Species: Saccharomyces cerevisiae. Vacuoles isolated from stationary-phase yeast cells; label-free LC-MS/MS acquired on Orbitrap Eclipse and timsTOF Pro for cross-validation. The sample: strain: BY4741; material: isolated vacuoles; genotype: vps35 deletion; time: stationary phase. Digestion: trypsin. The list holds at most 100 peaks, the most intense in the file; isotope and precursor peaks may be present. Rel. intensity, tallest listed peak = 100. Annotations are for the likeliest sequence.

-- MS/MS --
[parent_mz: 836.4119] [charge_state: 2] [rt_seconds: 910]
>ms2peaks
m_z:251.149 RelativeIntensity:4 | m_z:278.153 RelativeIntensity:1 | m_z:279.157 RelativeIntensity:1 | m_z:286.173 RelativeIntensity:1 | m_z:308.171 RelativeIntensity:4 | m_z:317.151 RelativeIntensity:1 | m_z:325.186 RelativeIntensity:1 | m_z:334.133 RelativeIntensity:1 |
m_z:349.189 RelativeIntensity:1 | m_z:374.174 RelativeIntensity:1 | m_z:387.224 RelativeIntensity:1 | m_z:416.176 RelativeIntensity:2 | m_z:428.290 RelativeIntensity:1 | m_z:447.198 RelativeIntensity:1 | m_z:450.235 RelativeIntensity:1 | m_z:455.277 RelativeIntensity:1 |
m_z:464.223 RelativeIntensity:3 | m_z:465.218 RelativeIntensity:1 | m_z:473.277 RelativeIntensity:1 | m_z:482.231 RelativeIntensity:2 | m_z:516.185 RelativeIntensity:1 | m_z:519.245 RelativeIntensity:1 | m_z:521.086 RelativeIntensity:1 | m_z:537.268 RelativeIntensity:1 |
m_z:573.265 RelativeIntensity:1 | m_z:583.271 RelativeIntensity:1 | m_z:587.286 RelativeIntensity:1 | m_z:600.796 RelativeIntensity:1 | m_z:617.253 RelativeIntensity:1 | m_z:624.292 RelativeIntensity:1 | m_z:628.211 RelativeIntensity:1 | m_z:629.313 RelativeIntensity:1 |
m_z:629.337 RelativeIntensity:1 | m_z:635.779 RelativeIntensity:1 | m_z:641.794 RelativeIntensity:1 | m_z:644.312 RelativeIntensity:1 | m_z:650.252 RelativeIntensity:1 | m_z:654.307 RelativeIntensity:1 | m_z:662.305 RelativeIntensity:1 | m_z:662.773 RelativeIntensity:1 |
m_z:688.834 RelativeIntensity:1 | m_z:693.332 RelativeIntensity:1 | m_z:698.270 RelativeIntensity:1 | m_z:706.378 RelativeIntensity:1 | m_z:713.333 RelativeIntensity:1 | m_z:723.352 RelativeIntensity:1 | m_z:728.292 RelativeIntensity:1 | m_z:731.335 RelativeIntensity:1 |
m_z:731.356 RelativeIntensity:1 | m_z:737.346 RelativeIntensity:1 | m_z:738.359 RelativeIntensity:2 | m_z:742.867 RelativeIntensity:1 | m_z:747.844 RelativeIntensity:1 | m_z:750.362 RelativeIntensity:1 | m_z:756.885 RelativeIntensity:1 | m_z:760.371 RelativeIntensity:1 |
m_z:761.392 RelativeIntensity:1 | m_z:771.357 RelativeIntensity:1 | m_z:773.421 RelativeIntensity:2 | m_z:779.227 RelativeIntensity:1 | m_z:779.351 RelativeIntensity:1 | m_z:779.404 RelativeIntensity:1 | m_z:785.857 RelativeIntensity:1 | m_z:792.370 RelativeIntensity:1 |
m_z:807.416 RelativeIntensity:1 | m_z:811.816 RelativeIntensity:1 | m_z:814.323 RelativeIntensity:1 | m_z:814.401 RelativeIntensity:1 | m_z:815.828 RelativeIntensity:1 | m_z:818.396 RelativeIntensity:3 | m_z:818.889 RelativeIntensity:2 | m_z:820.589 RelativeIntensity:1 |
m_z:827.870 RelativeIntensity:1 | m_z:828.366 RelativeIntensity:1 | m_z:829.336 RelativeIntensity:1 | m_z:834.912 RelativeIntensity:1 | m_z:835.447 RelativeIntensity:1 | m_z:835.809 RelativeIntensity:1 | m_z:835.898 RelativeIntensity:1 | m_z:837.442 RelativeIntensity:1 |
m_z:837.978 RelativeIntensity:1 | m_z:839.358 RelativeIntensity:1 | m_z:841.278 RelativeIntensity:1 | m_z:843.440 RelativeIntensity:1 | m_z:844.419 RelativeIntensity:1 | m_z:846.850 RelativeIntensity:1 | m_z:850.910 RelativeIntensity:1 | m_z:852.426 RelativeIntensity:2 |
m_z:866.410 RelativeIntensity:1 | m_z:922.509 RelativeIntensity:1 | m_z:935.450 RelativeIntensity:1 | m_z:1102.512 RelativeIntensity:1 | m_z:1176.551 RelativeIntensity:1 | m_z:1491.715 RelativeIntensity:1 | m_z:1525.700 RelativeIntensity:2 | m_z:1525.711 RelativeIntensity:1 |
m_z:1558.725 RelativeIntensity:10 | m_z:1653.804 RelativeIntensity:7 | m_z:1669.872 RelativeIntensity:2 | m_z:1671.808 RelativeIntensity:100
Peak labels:
b2	251.149
y2	278.153
b3	308.171
y3	349.189
y4	450.235
b5-H2O	464.223
b5	482.231
y10-NH3^2	587.286
b13-H2O^2	688.834
b7	693.332
y14-NH3^2	771.357
y7	866.410
b9	935.450
b14	1525.711
y14	1558.725
precursor	1671.808
Top candidate: LHGSSPNLEWTTAMK
Conf.: 0.90
Also possible: none close
PTMs: none | Calculated monoisotopic mass: 1670.8086 Da | Explained intensity: 68% | Cleavages seen: 11 of 14 | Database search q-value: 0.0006 | Source protein: Vacuolar protein sorting-associated protein 30 (VPS30, Q02948) | Residues: 506-520